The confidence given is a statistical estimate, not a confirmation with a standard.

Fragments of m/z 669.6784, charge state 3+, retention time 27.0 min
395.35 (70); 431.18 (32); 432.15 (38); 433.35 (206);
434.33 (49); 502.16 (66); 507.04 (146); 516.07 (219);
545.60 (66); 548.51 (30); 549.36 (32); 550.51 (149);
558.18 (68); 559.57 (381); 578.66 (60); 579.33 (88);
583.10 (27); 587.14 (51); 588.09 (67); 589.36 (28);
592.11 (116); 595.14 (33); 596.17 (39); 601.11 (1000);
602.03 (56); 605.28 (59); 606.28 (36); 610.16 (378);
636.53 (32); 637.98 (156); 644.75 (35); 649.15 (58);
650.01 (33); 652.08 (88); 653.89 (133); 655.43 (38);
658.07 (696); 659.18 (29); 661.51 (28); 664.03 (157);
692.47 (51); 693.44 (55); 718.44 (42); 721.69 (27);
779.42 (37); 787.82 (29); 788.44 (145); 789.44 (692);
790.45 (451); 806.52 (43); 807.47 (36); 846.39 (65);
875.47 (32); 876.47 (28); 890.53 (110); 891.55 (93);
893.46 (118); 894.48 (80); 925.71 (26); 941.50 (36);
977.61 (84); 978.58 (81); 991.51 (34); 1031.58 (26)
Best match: (tmt)-SPASSFSHSTPSGN(deam)GK(tmt) (98%)
Modified residues: a TMT 6/10/11-plex tag on the N-terminus, deamidation on N14 and a TMT 6/10/11-plex tag on K16; Formula: C80[13C]8H137N21[15N]2O30; Calculated monoisotopic mass: 2006.0111 Da; Bond coverage: 8 of 15; Neutral mass: 2006.013 Da; Order not shown by the fragments: S1-S4, S5-F6, S12-N14, G15-K16
Marked peaks: y2 = 433.35 | y2 isotope = 434.33 | b8-H2O^2 = 507.04 | b8^2 = 516.07 | b9-H2O^2 = 550.51 | b9^2 = 559.57 | y10^2 or b10-H2O^2 = 601.11 | b10^2 = 610.16 | b11^2 = 658.07 | precursor-H2O^3 = 664.03 | y5 = 692.47 | y12^2 = 718.44 | y6 = 789.44 | y6 isotope = 790.45 | b6 = 806.52 | b7-H2O = 875.47 | y7 = 890.53 | b7 = 893.46 | b7 isotope = 894.48 | y8 = 977.61

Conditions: Source organism: Homo sapiens. Digestion: trypsin. Data were collected with CID fragmentation on Orbitrap Fusion Lumos. The fragment scans are low resolution (about ±0.5 m/z).